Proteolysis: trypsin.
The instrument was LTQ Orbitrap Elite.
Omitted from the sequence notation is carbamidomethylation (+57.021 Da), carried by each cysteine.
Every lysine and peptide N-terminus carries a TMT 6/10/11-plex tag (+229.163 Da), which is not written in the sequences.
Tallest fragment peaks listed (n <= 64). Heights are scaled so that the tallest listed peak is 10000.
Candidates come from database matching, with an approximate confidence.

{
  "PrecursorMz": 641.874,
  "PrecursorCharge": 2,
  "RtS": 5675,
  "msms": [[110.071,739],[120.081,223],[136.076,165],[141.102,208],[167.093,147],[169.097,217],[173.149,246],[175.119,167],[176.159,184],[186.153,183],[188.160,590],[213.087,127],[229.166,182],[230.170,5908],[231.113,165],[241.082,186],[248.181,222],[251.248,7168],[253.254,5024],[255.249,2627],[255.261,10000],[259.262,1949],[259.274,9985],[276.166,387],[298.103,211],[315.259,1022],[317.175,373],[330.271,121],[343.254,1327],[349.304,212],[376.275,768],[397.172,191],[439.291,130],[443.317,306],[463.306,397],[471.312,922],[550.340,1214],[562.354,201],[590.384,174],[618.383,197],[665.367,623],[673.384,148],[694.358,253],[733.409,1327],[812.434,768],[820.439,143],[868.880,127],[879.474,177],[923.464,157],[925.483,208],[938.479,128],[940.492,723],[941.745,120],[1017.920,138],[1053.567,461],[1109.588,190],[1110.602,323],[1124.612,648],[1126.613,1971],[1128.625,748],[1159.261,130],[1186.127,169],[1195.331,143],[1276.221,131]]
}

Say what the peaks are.
230.170 intact tag, 343.254 b1+, 733.409 b4+, 550.340 y3+, 315.259 a1+, 471.312 b2+, 376.275 y1+, 812.434 y5+, 940.492 y6+, 665.367 y4+, 463.306 y2+, 443.317 a2+, 120.081 immonium F, 618.383 b3+, 590.384 a3+, 923.464 y6-NH3+, 820.439 b5+

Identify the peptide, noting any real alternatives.
- LQFDSSK - 99%

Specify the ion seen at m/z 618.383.
Peak at m/z 618.383, assigned b3+: the first 3 residues (LQF), charge 1+.